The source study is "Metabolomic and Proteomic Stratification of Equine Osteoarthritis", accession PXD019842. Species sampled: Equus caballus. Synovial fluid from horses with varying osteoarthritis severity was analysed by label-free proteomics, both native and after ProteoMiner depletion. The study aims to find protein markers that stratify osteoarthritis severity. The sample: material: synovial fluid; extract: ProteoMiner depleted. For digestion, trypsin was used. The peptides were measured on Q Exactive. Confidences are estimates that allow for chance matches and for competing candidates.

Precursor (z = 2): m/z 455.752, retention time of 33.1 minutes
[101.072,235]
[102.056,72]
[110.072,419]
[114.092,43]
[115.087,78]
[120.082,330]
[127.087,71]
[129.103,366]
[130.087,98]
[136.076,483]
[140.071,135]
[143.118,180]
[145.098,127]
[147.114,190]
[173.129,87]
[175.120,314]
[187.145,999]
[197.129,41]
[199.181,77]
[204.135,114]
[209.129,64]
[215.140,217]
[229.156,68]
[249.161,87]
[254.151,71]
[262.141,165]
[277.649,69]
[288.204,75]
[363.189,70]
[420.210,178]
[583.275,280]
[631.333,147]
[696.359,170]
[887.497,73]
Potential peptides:
#1 TLIYGTN(deam)K, probability 0.99
Modifications: deamidation on N7 | Calculated monoisotopic mass: 909.4807 Da | Bond coverage: 6 of 7 | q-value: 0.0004 | Protein match: Immmunoglobulin lambda light chain variable region (IGL, A0A0A1E6E8) | Position in protein: 64-71 | Order not fixed by the main ion series: T1-L2
Peak annotations:
y1 +K	147.114
y2 +N(deam)	262.141
y3 +T	363.189
y4 +G	420.210
y5 +Y	583.275
y6 +I	696.359
b2 +TL	215.140
y1-H2O	129.103
y1-NH3	130.087
b2-H2O	197.129
a2	187.145
imm Y	136.076